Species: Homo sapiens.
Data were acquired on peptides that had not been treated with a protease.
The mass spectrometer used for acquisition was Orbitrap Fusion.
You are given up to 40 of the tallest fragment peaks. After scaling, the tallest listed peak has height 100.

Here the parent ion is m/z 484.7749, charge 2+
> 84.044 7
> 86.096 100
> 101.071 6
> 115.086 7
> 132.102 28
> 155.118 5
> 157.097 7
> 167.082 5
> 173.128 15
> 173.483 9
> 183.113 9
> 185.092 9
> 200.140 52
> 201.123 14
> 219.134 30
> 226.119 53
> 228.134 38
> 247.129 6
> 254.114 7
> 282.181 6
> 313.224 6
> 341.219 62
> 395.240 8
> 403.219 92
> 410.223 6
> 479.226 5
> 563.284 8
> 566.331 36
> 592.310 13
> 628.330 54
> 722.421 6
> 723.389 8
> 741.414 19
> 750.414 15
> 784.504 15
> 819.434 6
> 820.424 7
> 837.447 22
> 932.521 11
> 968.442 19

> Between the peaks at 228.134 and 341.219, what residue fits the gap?
They sit 113.085 apart, and that matches leucine or isoleucine (L/I) (residue mass 113.084).

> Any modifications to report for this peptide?
No, none to report.

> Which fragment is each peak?
y1 at 132.102 | y2 at 219.134 | y4 at 403.219 | y6 at 628.330 | y7 at 741.414 | b2 at 228.134 | b3 at 341.219 | b5 at 566.331 | b7 at 750.414 | b8 at 837.447 | y2-H2O at 201.123 | b8-H2O at 819.434 | b8-NH3 at 820.424 | a2 at 200.140 | a3 at 313.224 | a7 at 722.421 | internal PS-CO at 157.097 | internal PS-H2O at 167.082 | internal PS at 185.092 | internal PQ at 226.119 | imm. Q-NH3 at 84.044 | imm. L/I at 86.096 | imm. Q at 101.071

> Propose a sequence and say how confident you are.
NLLPQPSSI, probability 99%

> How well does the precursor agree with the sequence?
theoretical_mz=484.7742; error=+1.4 ppm.

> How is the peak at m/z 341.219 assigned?
The peak at m/z 341.219 is the ion b3, which here means the first 3 residues (NLL), charge 1+.

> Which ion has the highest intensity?
Assignment for m/z 86.096: imm. L/I, i.e. the immonium ion of leucine or isoleucine.